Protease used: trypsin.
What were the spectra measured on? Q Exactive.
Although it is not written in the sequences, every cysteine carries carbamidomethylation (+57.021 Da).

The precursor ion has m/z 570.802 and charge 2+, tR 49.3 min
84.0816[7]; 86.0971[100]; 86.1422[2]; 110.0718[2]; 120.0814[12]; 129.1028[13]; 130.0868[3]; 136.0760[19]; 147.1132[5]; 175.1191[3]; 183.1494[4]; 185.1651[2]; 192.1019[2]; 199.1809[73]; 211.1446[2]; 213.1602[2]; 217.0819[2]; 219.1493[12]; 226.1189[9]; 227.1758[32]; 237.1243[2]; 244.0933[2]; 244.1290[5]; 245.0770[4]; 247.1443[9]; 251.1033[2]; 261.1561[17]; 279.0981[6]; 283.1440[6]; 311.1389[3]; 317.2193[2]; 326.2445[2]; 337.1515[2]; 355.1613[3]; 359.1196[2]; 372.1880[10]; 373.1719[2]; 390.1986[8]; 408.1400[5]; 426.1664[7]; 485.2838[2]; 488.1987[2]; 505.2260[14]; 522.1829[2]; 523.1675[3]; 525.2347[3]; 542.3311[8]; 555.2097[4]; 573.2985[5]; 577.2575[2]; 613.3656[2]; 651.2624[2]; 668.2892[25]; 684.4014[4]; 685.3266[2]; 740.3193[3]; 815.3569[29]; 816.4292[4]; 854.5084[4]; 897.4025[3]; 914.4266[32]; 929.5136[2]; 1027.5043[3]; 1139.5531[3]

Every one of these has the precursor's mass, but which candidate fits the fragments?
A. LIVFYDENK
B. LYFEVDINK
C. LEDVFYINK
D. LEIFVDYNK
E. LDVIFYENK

Answer: A

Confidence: very high
Matched peaks:
ion	m/z
imm K-NH3	84.0816
imm L/I	86.0971
imm F	120.0814
y1-H2O+	129.1028
y1-NH3+	130.0868
imm Y	136.0760
y1+	147.1132
int. IV-CO	185.1651
a2+	199.1809
int. IV	213.1602
int. DE-CO	217.0819
int. VF-CO	219.1493
b2+	227.1758
int. EN	244.0933
y2-NH3+	244.1290
int. DE	245.0770
int. VF	247.1443
int. YD-CO	251.1033
y2+	261.1561
int. YD	279.0981
int. FY-CO	283.1440
int. FY	311.1389
b3+	326.2445
int. DEN	359.1196
y3-H2O+	372.1880
y3-NH3+	373.1719
y3+	390.1986
int. YDE	408.1400
int. FYD	426.1664
y4-NH3+	488.1987
y4+	505.2260
int. YDEN	522.1829
int. VFYD	525.2347
int. FYDE	555.2097
y5-NH3+	651.2624
y5+	668.2892
y6+	815.3569
y7-NH3+	897.4025
y7+	914.4266
y8+	1027.5043